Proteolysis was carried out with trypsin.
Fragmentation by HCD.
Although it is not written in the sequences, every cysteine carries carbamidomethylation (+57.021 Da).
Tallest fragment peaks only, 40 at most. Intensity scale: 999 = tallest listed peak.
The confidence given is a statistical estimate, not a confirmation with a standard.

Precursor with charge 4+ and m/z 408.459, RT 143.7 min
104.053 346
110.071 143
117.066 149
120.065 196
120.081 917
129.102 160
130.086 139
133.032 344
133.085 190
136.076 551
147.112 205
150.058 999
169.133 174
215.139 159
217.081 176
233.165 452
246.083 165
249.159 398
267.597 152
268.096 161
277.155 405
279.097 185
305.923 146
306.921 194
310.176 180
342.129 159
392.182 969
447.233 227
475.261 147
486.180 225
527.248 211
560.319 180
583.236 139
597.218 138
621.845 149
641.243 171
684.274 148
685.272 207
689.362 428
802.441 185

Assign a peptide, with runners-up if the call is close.
GSDEPPVFLEIHYK
Chance of being right: 99%

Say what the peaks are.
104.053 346 ?
110.071 143 imm(H)
117.066 149 a2
120.065 196 ?
120.081 917 imm(F)
129.102 160 y1-H2O
130.086 139 y1-NH3
133.032 344 ?
133.085 190 ?
136.076 551 imm(Y)
147.112 205 y1
150.058 999 ?
169.133 174 ?
215.139 159 ?
217.081 176 ?
233.165 452 ?
246.083 165 ?
249.159 398 ?
267.597 152 ?
268.096 161 ?
277.155 405 ?
279.097 185 ?
305.923 146 ?
306.921 194 ?
310.176 180 y2
342.129 159 int(DEP)
392.182 969 ?
447.233 227 y3
475.261 147 y7^2
486.180 225 b5
527.248 211 ?
560.319 180 y4
583.236 139 b6
597.218 138 ?
621.845 149 y10^2
641.243 171 ?
684.274 148 ?
685.272 207 ?
689.362 428 y5
802.441 185 y6

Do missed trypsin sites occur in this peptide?
No.

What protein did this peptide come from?
Cytosol aminopeptidase (LAP3, P28838), residues 254 to 267.